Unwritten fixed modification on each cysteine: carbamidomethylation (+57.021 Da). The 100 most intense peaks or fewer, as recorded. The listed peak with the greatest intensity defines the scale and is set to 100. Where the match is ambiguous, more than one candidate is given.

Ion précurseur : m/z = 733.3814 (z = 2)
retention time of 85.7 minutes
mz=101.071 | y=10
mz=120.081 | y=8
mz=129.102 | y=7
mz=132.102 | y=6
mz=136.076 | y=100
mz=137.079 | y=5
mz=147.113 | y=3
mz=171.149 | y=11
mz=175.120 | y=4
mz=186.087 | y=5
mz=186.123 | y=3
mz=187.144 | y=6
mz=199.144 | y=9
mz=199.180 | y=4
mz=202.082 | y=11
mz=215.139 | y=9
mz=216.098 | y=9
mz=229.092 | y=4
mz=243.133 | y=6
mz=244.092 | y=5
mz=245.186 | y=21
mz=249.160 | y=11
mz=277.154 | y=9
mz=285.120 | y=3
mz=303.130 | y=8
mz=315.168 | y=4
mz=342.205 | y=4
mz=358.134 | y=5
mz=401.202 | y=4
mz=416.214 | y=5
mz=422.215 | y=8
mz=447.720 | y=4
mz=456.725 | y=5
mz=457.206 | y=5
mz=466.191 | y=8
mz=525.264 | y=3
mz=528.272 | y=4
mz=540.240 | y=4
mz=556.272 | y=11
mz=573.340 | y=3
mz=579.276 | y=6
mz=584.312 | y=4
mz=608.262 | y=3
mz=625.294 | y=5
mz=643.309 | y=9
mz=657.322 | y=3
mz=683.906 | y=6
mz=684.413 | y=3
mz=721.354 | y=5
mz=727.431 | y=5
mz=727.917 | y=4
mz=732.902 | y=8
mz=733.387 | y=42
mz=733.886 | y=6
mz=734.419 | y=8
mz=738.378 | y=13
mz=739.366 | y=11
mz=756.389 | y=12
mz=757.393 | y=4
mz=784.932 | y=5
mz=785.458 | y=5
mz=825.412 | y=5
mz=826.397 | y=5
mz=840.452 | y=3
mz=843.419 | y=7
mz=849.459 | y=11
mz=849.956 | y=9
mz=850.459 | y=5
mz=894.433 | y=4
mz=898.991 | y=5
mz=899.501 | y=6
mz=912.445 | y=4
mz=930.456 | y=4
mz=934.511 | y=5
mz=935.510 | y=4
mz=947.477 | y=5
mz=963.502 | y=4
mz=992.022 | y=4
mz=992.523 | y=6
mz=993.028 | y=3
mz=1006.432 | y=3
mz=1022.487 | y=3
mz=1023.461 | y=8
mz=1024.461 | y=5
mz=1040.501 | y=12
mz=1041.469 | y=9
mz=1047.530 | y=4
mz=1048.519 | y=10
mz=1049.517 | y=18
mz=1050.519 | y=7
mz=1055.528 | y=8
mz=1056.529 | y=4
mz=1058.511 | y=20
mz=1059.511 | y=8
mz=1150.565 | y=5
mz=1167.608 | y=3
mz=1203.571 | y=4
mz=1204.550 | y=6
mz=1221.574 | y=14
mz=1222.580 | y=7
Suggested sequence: VVNNESISSQYII
Confidence: confident
Chemical formula: C64H104N16O23 | Calculated mass: 1464.7460 Da | Precursor error: +1.5 ppm | Matched intensity: 51% | Bond coverage: 9 of 12 | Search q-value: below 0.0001 | Observed mass: 1464.748 Da | Order taken from the database: N3-E5
Interpreted peaks: imm. Y at 136.076 | y_2 at 245.186 | b_10 at 1058.511 | b_11 at 1221.574 | b_7-H2O at 738.378 | b_7 at 756.389 | b_10-H2O at 1040.501 | YI-CO internal at 249.160 | b_5 at 556.272 | a_2 at 171.149 | b_7-NH3 at 739.366 | imm. Q at 101.071 | SQ internal at 216.098 | YI internal at 277.154 | b_6 at 643.309 | b_2 at 199.144 | SSQY internal at 466.191 | b_10+i at 1059.511 | SSQ internal at 303.130 | b_11+i at 1222.580 | b_8 at 843.419 | b_11-NH3 at 1204.550 | y_1 at 132.102 | NE internal at 244.092 | b_6-H2O at 625.294 | imm. Y+i at 137.079 | b_8-NH3 at 826.397 | ISSQ internal at 416.214 | NNE internal at 358.134 | VNNE internal at 457.206 | b_8-H2O at 825.412 | b_11-H2O at 1203.571 | b_7+i at 757.393 | b_9-H2O at 912.445 | b_9 at 930.456 | NN internal at 229.092 | SSQ-H2O internal at 285.120

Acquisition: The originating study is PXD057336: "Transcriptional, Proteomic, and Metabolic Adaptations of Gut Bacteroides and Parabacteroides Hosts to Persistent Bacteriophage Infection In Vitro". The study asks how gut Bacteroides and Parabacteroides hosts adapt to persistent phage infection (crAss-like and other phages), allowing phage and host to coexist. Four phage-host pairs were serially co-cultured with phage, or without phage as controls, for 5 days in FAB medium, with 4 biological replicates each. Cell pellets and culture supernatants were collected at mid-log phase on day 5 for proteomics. Protease: trypsin. Run on Orbitrap Exploris 480, fragmented with HCD.